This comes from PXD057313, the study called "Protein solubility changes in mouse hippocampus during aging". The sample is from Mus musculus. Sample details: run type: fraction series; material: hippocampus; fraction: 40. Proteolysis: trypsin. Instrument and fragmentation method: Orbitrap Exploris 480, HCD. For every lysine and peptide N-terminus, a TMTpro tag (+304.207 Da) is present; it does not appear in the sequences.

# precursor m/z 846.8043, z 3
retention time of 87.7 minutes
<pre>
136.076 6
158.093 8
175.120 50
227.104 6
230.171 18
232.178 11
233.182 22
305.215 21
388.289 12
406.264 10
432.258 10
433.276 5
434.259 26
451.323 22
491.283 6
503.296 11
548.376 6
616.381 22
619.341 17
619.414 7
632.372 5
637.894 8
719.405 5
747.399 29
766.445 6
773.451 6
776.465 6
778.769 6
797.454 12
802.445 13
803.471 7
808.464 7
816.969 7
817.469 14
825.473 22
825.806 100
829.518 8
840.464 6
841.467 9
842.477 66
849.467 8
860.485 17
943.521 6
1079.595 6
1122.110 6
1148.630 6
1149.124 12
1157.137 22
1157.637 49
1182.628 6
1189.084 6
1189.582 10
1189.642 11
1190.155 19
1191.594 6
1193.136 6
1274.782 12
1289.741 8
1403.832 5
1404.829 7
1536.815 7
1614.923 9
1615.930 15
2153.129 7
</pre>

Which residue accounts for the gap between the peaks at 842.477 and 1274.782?
The match is lysine (K) with a TMTpro tag: gap 432.305, residue mass 432.302.

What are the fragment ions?
175.120	y1+ +R
432.258	y4+ +ASV
503.296	y5+ +A
616.381	y6+ +L
842.477	y8+ +PE
1274.782	y9+ +K
637.894	y9++
1403.832	y10+ +E
766.445	y11++ +Q
434.259	b1+ +E
491.283	b2+ +G
619.341	b3+ +Q
747.399	b4+ +Q
860.485	b5+ +L
158.093	y1-NH3+
1614.923	y12-CH4SO+
943.521	b6-CH4SO+
406.264	a1+
719.405	a4+
825.473	p-CH4SO+++
305.215	intact tag
1404.829	y10+ iso1
1615.930	y12-CH4SO+ iso1

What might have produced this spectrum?
EGQQLM(ox)QEKPELAASVR, probability 0.99

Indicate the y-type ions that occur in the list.
y1, y4, y5, y6, y8, y9, y10 and y11.